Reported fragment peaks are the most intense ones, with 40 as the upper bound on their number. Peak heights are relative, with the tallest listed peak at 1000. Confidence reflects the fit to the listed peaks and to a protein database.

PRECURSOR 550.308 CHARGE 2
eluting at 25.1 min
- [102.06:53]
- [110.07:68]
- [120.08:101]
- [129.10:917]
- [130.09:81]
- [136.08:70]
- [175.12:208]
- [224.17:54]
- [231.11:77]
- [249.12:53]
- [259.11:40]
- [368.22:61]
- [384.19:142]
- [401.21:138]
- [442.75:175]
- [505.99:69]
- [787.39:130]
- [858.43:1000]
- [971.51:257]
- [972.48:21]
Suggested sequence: KLAGVTEPER
P(correct): 99%
PTMs: none
Monoisotopic mass: 1098.6033 Da
Explained intensity: 53%
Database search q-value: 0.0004
Protein: GMP synthase [glutamine-hydrolyzing] (guaA, A0AA87NSI4)
Residues the ladder does not order: G4-E7, P8-E9
Matched peaks:
  175.12 y_1
  401.21 y_3
  787.39 y_7
  858.43 y_8
  971.51 y_9
  384.19 y_3-NH3
  224.17 b_2-H2O
  102.06 imm(E)

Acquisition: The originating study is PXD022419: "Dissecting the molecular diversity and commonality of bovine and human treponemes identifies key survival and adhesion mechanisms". Sample details: material: cell pellet. Proteolytic enzyme: trypsin. The measurements were made on Q Exactive.